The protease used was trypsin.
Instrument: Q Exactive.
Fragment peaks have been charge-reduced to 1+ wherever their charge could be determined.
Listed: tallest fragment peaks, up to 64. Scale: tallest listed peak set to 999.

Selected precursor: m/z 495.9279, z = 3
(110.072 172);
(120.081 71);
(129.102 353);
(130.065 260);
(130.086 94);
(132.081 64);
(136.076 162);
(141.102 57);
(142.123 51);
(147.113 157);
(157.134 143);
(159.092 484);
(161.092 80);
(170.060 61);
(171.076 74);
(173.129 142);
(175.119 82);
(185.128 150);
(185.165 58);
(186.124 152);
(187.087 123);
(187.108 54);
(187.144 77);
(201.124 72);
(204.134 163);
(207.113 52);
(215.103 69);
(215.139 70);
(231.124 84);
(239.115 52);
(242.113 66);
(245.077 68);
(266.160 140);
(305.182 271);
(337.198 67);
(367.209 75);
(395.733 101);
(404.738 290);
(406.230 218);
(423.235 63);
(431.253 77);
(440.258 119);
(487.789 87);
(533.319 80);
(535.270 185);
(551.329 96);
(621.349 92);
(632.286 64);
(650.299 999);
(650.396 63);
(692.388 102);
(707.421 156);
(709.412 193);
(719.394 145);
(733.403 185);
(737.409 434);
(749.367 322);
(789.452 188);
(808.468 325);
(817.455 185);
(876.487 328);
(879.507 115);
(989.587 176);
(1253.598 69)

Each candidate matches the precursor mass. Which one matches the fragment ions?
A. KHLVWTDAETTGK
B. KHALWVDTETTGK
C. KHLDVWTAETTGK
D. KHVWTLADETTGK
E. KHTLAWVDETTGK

E, KHTLAWVDETTGK.

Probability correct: 0.99
Fragment assignments:
110.072,imm. H
129.102,y1-H2O+
130.086,y1-NH3+
147.113,y1+
157.134,int. LA-CO
159.092,imm. W
185.128,int. LA
186.124,y2-H2O+
187.108,y2-NH3+
187.144,int. TL-CO
204.134,y2+
215.103,int. VD
215.139,int. TL
239.115,int. HT
245.077,int. DE
266.160,b2+
305.182,y3+
367.209,b3+
406.230,y4+
423.235,int. HTLA
533.319,b5-H2O+
535.270,y5+
551.329,b5+
632.286,y6-H2O+
650.299,y6+
709.412,a6+
719.394,b6-H2O+
737.409,b6+
749.367,y7+